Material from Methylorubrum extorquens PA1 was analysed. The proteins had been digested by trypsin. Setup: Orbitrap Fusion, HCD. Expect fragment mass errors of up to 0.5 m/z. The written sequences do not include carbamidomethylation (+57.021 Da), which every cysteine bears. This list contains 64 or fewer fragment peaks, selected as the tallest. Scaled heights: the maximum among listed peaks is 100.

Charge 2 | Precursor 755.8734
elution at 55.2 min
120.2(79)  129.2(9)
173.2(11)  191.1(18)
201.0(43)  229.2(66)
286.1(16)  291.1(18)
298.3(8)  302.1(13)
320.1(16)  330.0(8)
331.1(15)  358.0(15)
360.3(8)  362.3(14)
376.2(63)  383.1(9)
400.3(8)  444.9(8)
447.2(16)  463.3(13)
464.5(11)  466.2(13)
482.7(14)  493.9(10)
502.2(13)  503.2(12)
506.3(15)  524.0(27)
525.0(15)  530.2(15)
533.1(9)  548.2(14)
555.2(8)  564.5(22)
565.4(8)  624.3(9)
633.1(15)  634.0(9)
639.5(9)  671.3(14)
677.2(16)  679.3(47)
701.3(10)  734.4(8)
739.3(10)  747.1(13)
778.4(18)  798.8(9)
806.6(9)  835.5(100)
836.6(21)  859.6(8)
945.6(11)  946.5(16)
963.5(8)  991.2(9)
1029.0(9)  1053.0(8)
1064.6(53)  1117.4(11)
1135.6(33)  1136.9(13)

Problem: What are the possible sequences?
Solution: DLFATQGVDTTAGSK, very high

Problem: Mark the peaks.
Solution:
835.5,y9
120.2,imm F
229.2,b2
376.2,b3
1064.6,y11
679.3,y7
201.0,a2
1135.6,y12
836.6,y9 isotope
778.4,y8
291.1,y3
447.2,b4
946.5,y10-NH3
530.2,b5-H2O
548.2,b5
362.3,y4
747.1,precursor-H2O^2
463.3,y5
533.1,y11^2
129.2,y1-H2O
963.5,y10

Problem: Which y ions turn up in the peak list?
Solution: y3, y4, y5, y7, y8, y9, y10, y11 and y12.

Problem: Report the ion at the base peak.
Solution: The m/z 835.5 peak is y9, meaning the last 9 residues (GVDTTAGSK), charge 1+.